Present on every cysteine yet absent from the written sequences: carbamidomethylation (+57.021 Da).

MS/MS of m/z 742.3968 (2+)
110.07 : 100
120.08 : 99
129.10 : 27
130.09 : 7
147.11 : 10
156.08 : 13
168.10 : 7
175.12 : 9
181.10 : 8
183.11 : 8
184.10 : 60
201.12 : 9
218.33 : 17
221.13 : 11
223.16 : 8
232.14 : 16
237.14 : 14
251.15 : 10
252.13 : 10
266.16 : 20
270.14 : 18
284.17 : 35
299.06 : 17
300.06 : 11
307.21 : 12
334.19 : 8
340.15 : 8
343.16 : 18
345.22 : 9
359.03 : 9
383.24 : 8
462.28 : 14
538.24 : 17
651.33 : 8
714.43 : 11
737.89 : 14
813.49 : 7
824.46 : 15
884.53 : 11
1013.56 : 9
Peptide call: K[Succinyl]NQEAVQQLLGR [fairly high]
Modifications: succinylation on K1
Elemental formula: C62H106N20O22
Matched intensity: 14%
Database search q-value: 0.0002
Species: Mus musculus
Order not fixed by the main ion series: K1-N2, Q7-L9
Matched peaks: 175.12: y1, 201.12: a1, 232.14: y2, 343.16: b2, 345.22: y3, 714.43: y6, 813.49: y7, 884.53: y8, 1013.56: y9

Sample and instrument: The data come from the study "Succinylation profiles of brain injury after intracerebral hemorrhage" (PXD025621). This sample is of Mus musculus origin. The study asks how lysine succinylation of brain proteins changes after intracerebral hemorrhage in mice. Hemorrhage was induced by collagenase injection into the left striatum, with saline-injected sham controls. Brain tissue was taken 3 days later for label-free quantitative succinylproteomics, with three biological replicates per group. The sample: strain: C57BL/6; material: brain tissue; treatment: sham (saline injection); time: 3 days after surgery; extract: succinyllysine-enriched peptides. Digestion protease: trypsin. Setup: Q Exactive HF, HCD.